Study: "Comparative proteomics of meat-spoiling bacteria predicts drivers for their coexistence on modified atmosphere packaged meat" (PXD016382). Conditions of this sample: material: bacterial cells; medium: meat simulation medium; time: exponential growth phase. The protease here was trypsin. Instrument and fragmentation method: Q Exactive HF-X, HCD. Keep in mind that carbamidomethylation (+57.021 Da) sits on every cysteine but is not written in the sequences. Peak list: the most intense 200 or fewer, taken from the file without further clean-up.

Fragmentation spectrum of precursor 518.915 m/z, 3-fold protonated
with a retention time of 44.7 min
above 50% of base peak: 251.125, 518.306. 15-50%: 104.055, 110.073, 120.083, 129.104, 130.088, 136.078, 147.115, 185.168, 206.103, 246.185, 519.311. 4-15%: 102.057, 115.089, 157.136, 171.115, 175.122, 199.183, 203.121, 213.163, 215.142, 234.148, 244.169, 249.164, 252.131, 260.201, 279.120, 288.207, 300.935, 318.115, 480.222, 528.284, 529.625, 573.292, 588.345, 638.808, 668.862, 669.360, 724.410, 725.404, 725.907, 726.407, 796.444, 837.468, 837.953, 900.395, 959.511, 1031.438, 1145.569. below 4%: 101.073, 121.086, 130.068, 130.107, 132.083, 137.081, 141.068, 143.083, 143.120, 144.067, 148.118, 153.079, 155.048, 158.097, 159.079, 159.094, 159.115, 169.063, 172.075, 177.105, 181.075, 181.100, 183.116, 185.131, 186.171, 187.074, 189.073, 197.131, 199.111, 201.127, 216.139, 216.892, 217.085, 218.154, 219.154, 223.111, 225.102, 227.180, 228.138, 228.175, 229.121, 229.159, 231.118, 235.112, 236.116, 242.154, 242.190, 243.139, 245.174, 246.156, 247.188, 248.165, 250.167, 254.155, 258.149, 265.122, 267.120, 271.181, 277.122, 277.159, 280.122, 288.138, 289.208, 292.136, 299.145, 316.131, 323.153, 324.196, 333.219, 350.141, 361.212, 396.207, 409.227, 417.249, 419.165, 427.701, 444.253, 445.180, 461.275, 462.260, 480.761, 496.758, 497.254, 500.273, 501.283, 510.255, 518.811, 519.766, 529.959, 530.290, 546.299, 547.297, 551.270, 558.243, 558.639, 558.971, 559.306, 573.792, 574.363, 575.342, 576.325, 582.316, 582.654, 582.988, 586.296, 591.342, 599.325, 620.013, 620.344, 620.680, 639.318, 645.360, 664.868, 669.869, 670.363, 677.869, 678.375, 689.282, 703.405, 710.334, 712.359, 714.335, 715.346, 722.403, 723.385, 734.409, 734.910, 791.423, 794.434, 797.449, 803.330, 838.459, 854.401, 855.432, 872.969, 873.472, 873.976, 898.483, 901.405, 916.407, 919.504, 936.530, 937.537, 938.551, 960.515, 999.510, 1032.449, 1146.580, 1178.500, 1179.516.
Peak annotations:
* 102.057 = E immonium
* 104.055 = M immonium
* 110.073 = H immonium
* 120.083 = F immonium
* 121.086 = F immonium 13C
* 129.104 = y1-H2O
* 130.088 = y1-NH3
* 130.107 = y1-H2O 13C
* 136.078 = Y immonium
* 137.081 = Y immonium 13C
* 147.115 = y1
* 148.118 = y1 13C
* 159.079 = internal GE-CO
* 169.063 = internal GE-H2O
* 187.074 = internal GE
* 189.073 = internal MG
* 201.127 = internal ID-CO
* 228.138 = internal NI
* 228.175 = y2-H2O
* 229.121 = internal ID
* 229.159 = y2-NH3
* 235.112 = internal YA
* 246.185 = y2
* 247.188 = y2 13C
* 251.125 = a2
* 252.131 = a2 13C
* 279.120 = b2
* 280.122 = b2 13C
* 318.115 = internal MGE
* 323.153 = internal AHN
* 350.141 = internal GEY
* 361.212 = y3
* 573.292 = y10^2
* 573.792 = y10^2 13C
* 588.345 = y5
* 638.808 = y11^2
* 725.404 = y6
* 726.407 = y6 13C
* 796.444 = y7
* 797.449 = y7 13C
* 959.511 = y8
* 960.515 = y8 13C
* 1145.569 = y10
* 1146.580 = y10 13C
Putative peptide: MFMGEYAHNIDVK
Match probability: 0.99
Mods: none
Chemical formula: C69H103N17O20S2
Calculated mass: 1553.7007 Da
Matched intensity: 42%
Backbone bonds with an ion: 9 of 12
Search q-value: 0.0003
Source protein: Transcriptional regulator MraZ (mraZ, A0A1D2K4J8)
Location: 1-13
Order not fixed by the main ion series: M1-F2, G4-E5, N9-I10